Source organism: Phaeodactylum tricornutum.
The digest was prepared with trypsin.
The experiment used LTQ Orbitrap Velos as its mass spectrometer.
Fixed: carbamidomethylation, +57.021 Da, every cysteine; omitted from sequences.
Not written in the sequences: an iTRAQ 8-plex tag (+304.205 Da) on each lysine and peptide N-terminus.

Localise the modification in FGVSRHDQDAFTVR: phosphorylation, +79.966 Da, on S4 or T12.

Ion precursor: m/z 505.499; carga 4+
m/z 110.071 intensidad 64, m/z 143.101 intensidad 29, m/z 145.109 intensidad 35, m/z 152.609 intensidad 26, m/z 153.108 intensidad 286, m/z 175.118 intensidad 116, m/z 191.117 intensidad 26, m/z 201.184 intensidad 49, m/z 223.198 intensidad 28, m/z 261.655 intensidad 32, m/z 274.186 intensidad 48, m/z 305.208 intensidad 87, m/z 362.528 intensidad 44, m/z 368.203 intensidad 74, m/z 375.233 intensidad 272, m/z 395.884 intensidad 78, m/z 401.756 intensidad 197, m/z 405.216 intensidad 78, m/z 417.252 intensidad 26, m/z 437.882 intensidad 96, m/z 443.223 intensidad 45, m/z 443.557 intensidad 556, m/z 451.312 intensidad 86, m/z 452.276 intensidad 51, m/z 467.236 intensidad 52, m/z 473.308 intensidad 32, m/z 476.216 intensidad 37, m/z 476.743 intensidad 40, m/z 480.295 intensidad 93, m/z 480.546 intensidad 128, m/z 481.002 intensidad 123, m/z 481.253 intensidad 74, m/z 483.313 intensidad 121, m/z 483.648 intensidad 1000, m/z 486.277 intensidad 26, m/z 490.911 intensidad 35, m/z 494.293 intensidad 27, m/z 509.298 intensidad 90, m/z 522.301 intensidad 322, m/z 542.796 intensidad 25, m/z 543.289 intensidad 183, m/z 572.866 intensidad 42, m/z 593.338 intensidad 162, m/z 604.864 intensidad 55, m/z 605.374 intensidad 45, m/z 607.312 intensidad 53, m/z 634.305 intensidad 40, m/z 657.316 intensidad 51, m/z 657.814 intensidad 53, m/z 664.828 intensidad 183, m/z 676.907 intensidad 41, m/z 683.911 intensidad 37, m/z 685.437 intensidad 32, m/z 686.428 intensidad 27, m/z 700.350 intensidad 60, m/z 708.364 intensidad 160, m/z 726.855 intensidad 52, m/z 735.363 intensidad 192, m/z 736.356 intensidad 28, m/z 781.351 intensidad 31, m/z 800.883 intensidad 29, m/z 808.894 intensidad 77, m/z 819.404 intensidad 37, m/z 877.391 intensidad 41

The peptide is FGVS[+79.9663]RHDQDAFTVR; the site is S4. Putting the modification on S4 matches y3 at 375.233, y4 at 522.301 and y5 at 593.338; putting it on T12 does not.

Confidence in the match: 99%
Marked peaks:
- 110.071: imm. H
- 175.118: y1
- 261.655: y4^2
- 274.186: y2
- 375.233: y3
- 417.252: b5-H3PO4^2
- 452.276: b1
- 476.216: b9^3
- 481.002: precursor-H3PO4^4
- 481.253: precursor-H3PO4^4 isotope
- 509.298: b2
- 522.301: y4
- 543.289: b7-H3PO4^2
- 593.338: y5
- 657.316: y11-H3PO4^2
- 657.814: y11-H3PO4^2 isotope
- 664.828: b9-H3PO4^2
- 700.350: b10-H3PO4^2
- 708.364: y6
- 735.363: y13-H3PO4^2